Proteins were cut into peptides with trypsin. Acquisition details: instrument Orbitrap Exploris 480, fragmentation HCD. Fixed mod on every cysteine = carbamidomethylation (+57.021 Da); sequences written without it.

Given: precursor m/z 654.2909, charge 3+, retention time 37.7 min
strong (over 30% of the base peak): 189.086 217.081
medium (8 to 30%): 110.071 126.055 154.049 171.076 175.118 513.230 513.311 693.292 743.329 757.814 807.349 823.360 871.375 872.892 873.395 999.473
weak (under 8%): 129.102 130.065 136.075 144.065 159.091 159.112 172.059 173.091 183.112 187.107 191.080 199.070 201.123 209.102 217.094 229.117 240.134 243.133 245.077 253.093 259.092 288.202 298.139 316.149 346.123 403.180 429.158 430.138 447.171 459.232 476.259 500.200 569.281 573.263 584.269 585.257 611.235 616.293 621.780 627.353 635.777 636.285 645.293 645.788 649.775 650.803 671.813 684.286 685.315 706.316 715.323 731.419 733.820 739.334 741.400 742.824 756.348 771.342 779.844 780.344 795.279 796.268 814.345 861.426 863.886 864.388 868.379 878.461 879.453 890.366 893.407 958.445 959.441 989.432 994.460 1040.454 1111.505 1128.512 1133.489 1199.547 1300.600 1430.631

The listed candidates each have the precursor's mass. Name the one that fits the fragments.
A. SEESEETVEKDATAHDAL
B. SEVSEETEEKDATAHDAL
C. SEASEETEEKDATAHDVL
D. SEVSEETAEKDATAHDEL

D - SEVSEETAEKDATAHDEL. Looking at matched b and y ions, we get 3 for A, 10 for B, 2 for C and 17 for D.

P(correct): 99%
Explained peaks: 217.081 = b2 | 189.086 = a2 | 823.360 = y15^2 | 110.071 = imm(H) | 873.395 = y16^2 iso1 | 872.892 = y16^2 | 513.230 = y4 | 871.375 = y8 | 999.473 = y9 | 1199.547 = y11 | 316.149 = b3 | 298.139 = b3-H2O | 253.093 = int HD | 1128.512 = y10 | 685.315 = y6 | 715.323 = y13^2 | 346.123 = int SEE | 780.344 = y14^2 iso1 | 187.107 = int VS | 201.123 = int EV-CO | 584.269 = y5 | 159.112 = int VS-CO | 650.803 = y12^2 | 779.844 = y14^2 | 1300.600 = y12 | 245.077 = int DE | 199.070 = b2-H2O | 864.388 = y16-NH3^2 | 756.348 = y7 | 863.886 = y16-H2O^2 | 259.092 = int EE | 706.316 = y13-H2O^2 | 209.102 = int AH | 173.091 = int TA | 447.171 = int SEET | 243.133 = y2-H2O | 403.180 = b4 | 1430.631 = b14-H2O | 229.117 = int EV